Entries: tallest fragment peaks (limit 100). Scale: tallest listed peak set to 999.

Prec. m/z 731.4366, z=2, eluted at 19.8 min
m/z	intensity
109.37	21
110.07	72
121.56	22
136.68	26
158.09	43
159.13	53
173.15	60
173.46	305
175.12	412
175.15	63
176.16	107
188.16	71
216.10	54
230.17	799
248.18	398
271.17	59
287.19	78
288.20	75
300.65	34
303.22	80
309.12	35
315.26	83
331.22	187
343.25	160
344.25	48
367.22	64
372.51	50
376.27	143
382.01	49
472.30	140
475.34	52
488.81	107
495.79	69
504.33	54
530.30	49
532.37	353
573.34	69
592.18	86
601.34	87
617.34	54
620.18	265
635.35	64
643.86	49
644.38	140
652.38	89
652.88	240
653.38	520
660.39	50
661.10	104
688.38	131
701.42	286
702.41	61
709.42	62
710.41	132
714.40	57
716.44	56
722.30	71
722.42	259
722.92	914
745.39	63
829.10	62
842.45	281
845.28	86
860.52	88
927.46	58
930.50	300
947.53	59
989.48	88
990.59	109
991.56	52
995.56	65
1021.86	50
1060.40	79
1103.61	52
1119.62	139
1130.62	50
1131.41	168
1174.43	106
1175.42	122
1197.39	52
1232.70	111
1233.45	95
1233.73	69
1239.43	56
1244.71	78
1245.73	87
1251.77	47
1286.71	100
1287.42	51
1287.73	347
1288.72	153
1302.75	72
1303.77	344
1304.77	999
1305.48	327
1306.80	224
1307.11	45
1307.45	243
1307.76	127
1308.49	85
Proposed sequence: [+229.1629]-LEESLEK[+229.1629]R [90%]
Modifications: a TMT 6/10/11-plex tag on the N-terminus and a TMT 6/10/11-plex tag on K7 | Elemental formula: C58[13C]8H114N14[15N]2O20 | Mass error: -1.2 ppm | Backbone bonds with an ion: 6 of 7 | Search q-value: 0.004 | Observed mass: 1460.859 Da | Residues the ladder does not order: L5-E6
Annotated peaks:
prec-NH3++: 722.92
tag ion: 230.17
y1+: 175.12
y2+: 532.37
b7+: 1287.73
b6+: 930.50
prec-H2O++: 722.42
b1+: 343.25
b7++: 644.38
b2+: 472.30
y7+: 1119.62
b4+: 688.38
y6+: 990.59
b3+: 601.34
a1+: 315.26
y6++: 495.79
a3+: 573.34
y1-NH3+: 158.09

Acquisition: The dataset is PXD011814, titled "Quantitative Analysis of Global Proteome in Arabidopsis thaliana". Sample: Arabidopsis thaliana. Recorded for this sample: material: seedling. Cleavage enzyme: trypsin. How were the spectra acquired? On Q Exactive, using HCD.